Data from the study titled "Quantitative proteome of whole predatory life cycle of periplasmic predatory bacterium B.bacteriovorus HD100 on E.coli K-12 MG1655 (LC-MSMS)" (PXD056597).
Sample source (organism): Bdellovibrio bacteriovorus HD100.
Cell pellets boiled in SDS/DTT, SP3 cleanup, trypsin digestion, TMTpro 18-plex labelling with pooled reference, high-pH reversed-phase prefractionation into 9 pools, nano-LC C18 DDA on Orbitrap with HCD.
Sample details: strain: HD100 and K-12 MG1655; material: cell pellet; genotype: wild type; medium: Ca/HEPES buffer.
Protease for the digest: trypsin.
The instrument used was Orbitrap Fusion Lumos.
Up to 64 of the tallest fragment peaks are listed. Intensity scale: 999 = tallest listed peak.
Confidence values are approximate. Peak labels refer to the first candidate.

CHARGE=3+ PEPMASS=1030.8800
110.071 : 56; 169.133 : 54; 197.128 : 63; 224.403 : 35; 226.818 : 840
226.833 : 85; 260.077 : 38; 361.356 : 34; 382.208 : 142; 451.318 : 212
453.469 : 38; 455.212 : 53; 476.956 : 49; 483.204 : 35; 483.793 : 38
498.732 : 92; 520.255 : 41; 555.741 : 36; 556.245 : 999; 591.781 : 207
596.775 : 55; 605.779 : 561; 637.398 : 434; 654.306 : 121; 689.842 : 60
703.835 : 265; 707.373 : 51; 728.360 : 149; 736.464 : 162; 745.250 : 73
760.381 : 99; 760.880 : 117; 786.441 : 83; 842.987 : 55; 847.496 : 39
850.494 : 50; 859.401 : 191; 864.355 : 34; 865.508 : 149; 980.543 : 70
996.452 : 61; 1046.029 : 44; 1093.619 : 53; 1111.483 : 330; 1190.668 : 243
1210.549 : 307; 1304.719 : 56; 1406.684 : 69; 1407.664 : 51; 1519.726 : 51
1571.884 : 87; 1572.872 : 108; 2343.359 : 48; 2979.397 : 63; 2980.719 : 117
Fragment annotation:
451.318 → y1+
637.398 → y2+
736.464 → y3+
865.508 → y4+
980.543 → y5+
1093.619 → y6+
1190.668 → y7+
1304.719 → y8+
1571.884 → y11+
786.441 → y11++
842.987 → y12++
728.360 → b3+
859.401 → b4+
996.452 → b5+
498.732 → b5++
1111.483 → b6+
556.245 → b6++
1210.549 → b7+
605.779 → b7++
654.306 → b8++
1406.684 → b9+
703.835 → b9++
760.381 → b10++
847.496 → y4-H2O+
596.775 → b7-H2O++
169.133 → int VP-CO
197.128 → int VP
382.208 → int PGLN
455.212 → int PLDE
483.204 → int MHDV
110.071 → immonium H
760.880 → b10++ iso1
Possible identities:
1) [+304.2071]-MYEMHDVPVLPGLNPLDEVWK[+304.2071], probability 99%
Chemical formula: C130[13C]14H222N28[15N]4O38S2
Intensity explained: 71%
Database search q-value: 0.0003
Protein: histidine kinase (Bd1657, Q6MMH4)
Location: 173-193
Taxon: Bdellovibrio bacteriovorus